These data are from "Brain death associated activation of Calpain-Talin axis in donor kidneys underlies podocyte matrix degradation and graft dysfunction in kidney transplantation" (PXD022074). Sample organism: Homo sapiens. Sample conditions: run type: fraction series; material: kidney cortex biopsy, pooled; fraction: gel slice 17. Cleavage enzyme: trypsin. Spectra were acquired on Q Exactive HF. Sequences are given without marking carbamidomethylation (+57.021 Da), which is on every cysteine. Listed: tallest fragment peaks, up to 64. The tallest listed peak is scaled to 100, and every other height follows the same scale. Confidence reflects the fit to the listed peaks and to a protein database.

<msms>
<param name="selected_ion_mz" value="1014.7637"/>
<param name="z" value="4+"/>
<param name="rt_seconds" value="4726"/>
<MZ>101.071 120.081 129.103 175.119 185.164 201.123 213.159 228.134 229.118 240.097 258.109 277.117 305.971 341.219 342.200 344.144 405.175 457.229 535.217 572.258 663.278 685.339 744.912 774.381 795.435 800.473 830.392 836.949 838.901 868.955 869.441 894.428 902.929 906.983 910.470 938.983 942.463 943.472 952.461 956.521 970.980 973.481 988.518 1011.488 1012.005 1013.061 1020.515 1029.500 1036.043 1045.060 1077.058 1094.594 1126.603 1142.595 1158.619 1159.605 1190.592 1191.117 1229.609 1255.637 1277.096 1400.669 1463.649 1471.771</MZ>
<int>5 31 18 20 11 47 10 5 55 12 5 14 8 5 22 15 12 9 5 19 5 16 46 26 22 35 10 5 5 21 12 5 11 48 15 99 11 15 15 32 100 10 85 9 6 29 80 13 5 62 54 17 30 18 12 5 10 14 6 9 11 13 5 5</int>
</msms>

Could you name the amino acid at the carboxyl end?
Arginine, R.

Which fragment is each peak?
970.980 → y(16)++
938.983 → y(16)-CH4SO++
988.518 → y(17)-CH4SO++
1020.515 → y(17)++
1045.060 → y(18)-CH4SO++
229.118 → b(2)
1077.058 → y(18)++
201.123 → a(2)
744.912 → y(12)++
800.473 → y(6)
120.081 → imm. F
1126.603 → y(19)++
774.381 → b(14)++
342.200 → b(3)
795.435 → y(13)++
868.955 → y(14)++
175.119 → y(1)
572.258 → b(5)
1142.595 → b(10)
1094.594 → y(19)-CH4SO++
685.339 → b(6)
943.472 → b(17)-H2O++
910.470 → y(15)-CH4SO++
952.461 → b(17)++
344.144 → internal IDD
277.117 → internal FE
1400.669 → b(13)
1029.500 → b(9)
405.175 → internal FEQ
240.097 → internal EQ-H2O
185.164 → internal VI-CO
902.929 → b(16)++
942.463 → y(15)++
213.159 → internal VI
830.392 → b(15)-NH3++
1011.488 → b(9)-H2O
457.229 → b(4)
1012.005 → y(17)-NH3++
1229.609 → b(11)
228.134 → internal QV
1471.771 → y(12)-NH3
894.428 → b(16)-NH3++
838.901 → b(15)++
836.949 → y(14)-CH4SO++
101.071 → imm. Q
341.219 → internal QVI
258.109 → internal EQ

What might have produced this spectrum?
DLIDDLKSELSGNFEQVIVGM(ox)M(ox)TPTVLYDVQELRR
Confidence in the match: confident

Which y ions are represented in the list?
y1, y6, y12, y13, y14, y15, y16, y17, y18 and y19.